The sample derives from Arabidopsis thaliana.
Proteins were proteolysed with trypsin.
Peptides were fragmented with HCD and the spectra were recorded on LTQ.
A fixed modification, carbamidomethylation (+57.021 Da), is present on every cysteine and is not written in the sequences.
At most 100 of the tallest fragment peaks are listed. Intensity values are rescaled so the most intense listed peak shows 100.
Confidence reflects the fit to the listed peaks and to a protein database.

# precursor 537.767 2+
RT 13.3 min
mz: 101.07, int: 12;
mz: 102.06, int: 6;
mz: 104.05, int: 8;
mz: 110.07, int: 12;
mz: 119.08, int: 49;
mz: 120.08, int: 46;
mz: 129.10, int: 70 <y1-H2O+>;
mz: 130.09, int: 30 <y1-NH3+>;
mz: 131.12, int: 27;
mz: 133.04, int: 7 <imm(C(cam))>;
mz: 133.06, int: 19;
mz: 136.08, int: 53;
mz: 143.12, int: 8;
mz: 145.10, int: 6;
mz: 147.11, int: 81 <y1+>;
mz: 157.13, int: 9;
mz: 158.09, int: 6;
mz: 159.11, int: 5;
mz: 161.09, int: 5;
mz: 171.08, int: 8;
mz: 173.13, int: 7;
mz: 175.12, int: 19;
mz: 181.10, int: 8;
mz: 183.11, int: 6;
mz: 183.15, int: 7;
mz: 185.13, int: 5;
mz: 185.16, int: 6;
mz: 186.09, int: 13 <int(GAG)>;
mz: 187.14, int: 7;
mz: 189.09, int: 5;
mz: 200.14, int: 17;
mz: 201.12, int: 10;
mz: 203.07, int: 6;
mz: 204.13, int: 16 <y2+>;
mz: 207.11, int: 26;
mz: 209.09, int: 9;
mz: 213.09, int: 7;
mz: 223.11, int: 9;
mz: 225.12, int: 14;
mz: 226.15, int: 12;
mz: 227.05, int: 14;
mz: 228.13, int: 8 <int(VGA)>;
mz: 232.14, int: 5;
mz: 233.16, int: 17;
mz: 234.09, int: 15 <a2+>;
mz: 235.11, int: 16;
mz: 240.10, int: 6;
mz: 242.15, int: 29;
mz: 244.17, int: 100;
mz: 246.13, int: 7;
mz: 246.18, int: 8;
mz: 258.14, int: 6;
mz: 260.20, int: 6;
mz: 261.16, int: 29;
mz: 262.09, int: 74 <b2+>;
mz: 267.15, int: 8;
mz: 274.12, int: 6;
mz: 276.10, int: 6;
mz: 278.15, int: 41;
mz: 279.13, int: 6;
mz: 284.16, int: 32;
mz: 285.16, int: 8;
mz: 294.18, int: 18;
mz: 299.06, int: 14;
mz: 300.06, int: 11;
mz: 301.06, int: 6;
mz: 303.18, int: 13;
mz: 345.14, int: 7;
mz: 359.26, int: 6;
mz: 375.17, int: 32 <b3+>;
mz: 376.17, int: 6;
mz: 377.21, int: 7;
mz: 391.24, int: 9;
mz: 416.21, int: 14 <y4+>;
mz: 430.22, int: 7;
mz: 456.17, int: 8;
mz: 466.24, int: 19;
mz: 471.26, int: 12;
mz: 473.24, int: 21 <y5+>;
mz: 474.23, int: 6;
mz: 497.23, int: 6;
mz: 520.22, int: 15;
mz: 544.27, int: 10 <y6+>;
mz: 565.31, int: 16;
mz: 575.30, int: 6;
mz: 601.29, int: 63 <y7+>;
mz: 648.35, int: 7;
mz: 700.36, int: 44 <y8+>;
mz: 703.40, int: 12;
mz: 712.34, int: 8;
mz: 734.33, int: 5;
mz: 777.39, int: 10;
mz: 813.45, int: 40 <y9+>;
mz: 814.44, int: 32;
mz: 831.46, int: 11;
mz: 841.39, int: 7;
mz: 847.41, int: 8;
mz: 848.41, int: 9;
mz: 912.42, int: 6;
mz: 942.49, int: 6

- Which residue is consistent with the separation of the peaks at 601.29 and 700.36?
  Here the gap is 99.07, a match for valine (V) with its residue mass of 99.07.

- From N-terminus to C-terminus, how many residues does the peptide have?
  Number of residues: 11.

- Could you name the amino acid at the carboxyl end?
  Lysine [K].

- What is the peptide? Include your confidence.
  * TCLVGAGPDGK 99%

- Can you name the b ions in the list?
  b2 and b3.